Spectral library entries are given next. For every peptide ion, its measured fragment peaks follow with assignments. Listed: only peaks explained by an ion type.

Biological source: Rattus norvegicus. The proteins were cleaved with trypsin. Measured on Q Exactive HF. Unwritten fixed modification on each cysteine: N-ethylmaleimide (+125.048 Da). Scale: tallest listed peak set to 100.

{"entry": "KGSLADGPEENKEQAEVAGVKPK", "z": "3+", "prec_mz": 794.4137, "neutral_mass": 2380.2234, "masses": [226.154, 244.164, 372.259, 457.281, 572.303, 698.457, 788.746, 827.498, 855.421, 898.537, 905.466, 962.992, 1026.588, 1069.543, 1098.498, 1155.638], "heights": [34, 100, 36, 28, 74, 30, 43, 23, 23, 45, 44, 26, 27, 25, 35, 40], "label": ["y2-H2O", "y2", "y3", "b5", "b6", "y7", "prec-NH3³⁺", "y8", "b9", "y9", "y17²⁺", "y18²⁺", "y10", "b21²⁺", "b11", "y11"]}
Probability: 99%

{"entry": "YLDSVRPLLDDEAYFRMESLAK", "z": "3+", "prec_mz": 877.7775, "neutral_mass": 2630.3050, "masses": [200.139, 218.150, 249.159, 277.155, 302.135, 418.264, 608.308, 672.834, 730.346, 734.375, 872.101, 944.525, 949.467, 981.508, 1107.530, 1142.038, 1142.531, 1144.575, 1151.059, 1151.569, 1169.576, 1172.625, 1178.103, 1207.594, 1234.618, 1243.106, 1287.661, 1416.691], "heights": [14, 50, 56, 14, 17, 13, 14, 29, 12, 11, 13, 12, 13, 11, 24, 12, 24, 18, 39, 100, 15, 26, 20, 46, 36, 50, 35, 13], "label": ["y2-H2O", "y2", "a2", "b2", "DSV internal", "y4", "y10²⁺", "y11²⁺", "y12²⁺", "b6", "prec-NH3³⁺", "b8", "y16²⁺", "y8", "b18²⁺", "b19-H2O²⁺", "b19-NH3²⁺", "y9", "b19²⁺", "b19²⁺ isotope", "y20-NH3²⁺", "b10", "y20²⁺", "b20²⁺", "y21²⁺", "b21²⁺", "b11", "b12"]}
Probability: 99%

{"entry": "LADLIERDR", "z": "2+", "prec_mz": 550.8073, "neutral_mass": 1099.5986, "masses": [84.045, 86.097, 112.087, 157.133, 158.092, 175.119, 185.128, 201.123, 229.118, 272.134, 290.145, 300.155, 385.243, 401.232, 413.239, 428.236, 429.221, 446.245, 450.234, 458.746, 485.258, 494.266, 541.803, 542.296, 558.264, 575.290, 671.348, 688.370, 784.431, 899.455, 916.478, 926.493, 970.491], "heights": [3, 83, 13, 28, 3, 83, 23, 4, 5, 4, 8, 36, 7, 100, 9, 5, 5, 3, 4, 16, 3, 14, 9, 8, 19, 4, 18, 3, 6, 17, 3, 26, 14], "label": ["immonium E-H2O", "immonium L/I", "immonium R-NH3", "a2", "y1-NH3", "y1", "b2", "DL-CO internal", "DL internal", "y2-H2O", "y2", "b3", "a4", "y6²⁺", "b4", "y3-H2O", "y3-NH3", "y3", "y7-NH3²⁺", "y7²⁺", "y8-H2O²⁺", "y8²⁺", "prec-H2O²⁺", "prec-NH3²⁺", "y4-NH3", "y4", "y5-NH3", "y5", "y6-NH3", "y7-NH3", "y7", "b8", "y8-NH3"]}
Probability: 99%

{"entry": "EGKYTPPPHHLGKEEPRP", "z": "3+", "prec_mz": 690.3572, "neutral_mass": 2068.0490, "masses": [167.117, 171.112, 186.123, 195.113, 199.107, 235.118, 251.149, 254.159, 265.120, 272.171, 297.156, 315.165, 369.223, 398.202, 429.223, 450.234, 460.218, 478.229, 498.268, 531.788, 561.267, 566.280, 579.275, 600.316, 627.308, 639.837, 648.841, 679.361, 684.351, 688.358, 697.368, 737.387, 745.895, 796.420, 812.424, 868.947, 877.954, 925.507, 989.477, 1007.492, 1062.567, 1199.617, 1296.684, 1393.722], "heights": [3, 5, 11, 4, 3, 4, 5, 4, 3, 3, 11, 6, 49, 6, 6, 4, 21, 18, 7, 10, 11, 3, 11, 9, 5, 4, 20, 3, 8, 3, 65, 3, 100, 23, 28, 7, 10, 22, 5, 5, 15, 5, 17, 10], "label": ["PP-CO internal", "LG internal", "GK internal", "PP internal", "TP internal", "PH internal", "HL internal", "y2-H2O", "YT internal", "y2", "b3-H2O", "b3", "y3", "y7-NH3²⁺", "PPPH internal", "a4", "b4-H2O", "b4", "y4", "y9²⁺", "b5-H2O", "PPPHH internal", "b5", "y10²⁺", "y5", "y11-H2O²⁺", "y11²⁺", "PPPHHL internal", "prec-H2O³⁺", "y12-H2O²⁺", "y12²⁺", "y6-H2O", "y13²⁺", "y14²⁺", "y7", "y15-H2O²⁺", "y15²⁺", "y8", "b9-H2O", "b9", "y9", "y10", "y11", "y12"]}
Probability: 99%

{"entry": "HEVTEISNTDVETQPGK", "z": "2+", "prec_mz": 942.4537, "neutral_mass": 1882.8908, "masses": [130.086, 147.112, 204.134, 239.114, 249.097, 267.108, 283.175, 301.186, 348.164, 366.177, 411.234, 412.219, 429.241, 449.213, 530.290, 578.256, 596.267, 659.333, 681.351, 709.350, 758.401, 796.370, 873.428, 933.460, 933.945, 974.470, 993.468, 1088.512, 1126.491, 1175.549, 1225.563, 1288.624, 1354.612, 1355.611, 1417.688, 1455.633, 1518.744, 1565.697, 1566.689, 1583.705, 1617.801, 1746.817], "heights": [5, 14, 14, 21, 12, 71, 6, 100, 27, 24, 6, 11, 5, 9, 13, 7, 23, 10, 9, 28, 7, 4, 6, 4, 8, 4, 4, 7, 13, 25, 9, 10, 6, 7, 5, 5, 15, 6, 9, 14, 15, 4], "label": ["y1-NH3", "y1", "y2", "a2", "b2-H2O", "b2", "y3-H2O", "y3", "b3-H2O", "b3", "y4-H2O", "y4-NH3", "y4", "b4-H2O", "y5", "b5-H2O", "b5", "y6", "a6", "b6", "y7", "b7", "y8", "prec-H2O²⁺", "prec-NH3²⁺", "y9", "b9-H2O", "y10", "b10", "y11", "b11", "y12", "b12", "b12 isotope", "y13", "b13", "y14", "b14-H2O", "b14-NH3", "b14", "y15", "y16"]}
Probability: 99%